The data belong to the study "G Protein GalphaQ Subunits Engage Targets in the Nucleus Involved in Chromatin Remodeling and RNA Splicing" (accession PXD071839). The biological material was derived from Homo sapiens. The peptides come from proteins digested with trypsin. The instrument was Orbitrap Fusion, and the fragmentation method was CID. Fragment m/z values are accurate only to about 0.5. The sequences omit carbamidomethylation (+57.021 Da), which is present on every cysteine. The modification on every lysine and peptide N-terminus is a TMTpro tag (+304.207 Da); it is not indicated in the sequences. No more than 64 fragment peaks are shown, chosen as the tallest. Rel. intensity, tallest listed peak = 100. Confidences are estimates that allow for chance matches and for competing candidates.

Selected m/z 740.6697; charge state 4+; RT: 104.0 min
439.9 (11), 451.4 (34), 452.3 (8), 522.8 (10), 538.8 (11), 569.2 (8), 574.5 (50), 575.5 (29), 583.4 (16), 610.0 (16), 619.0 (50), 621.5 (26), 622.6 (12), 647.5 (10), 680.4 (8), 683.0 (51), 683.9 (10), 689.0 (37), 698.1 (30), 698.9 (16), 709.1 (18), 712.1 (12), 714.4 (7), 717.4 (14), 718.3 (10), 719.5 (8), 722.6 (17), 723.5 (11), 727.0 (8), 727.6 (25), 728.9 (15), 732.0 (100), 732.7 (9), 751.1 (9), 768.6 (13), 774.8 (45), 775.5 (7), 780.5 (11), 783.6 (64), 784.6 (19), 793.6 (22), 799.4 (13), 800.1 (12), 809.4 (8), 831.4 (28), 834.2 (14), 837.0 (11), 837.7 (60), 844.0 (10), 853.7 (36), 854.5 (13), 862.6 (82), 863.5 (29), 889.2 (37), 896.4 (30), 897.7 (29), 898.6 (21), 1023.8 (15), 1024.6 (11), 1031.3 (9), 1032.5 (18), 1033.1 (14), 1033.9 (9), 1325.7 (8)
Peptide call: GNVFSSPTAAGTPNKETAGLK 99%
Modified residues: only the fixed ones | Chemical formula: C112[13C]21H218N28[15N]6O40 | Calculated mass: 2958.6596 Da | Precursor error: -3.4 ppm | Share of listed intensity explained: 41% | Bond coverage: 9 of 20 | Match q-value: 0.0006 | Taxon: Homo sapiens | Precursor neutral mass: 2958.650 Da | Order not shown by the fragments: G1-F4, P7-A10, P13-E16, T17-A18, G19-L20
Fragment ions:
451.4,y1
452.3,y1 isotope
610.0,b10-H2O++
619.0,b10++
621.5,y3
622.6,y3 isotope
647.5,b11++
689.0,b12-H2O++ or y15+++
698.1,b12++
722.6,b4
723.5,b4 isotope
775.5,y5-H2O
783.6,y9++
793.6,y5
809.4,b5
834.2,y10++
853.7,y11-H2O++
862.6,y11++
889.2,y12-H2O++
896.4,b6
1032.5,y15++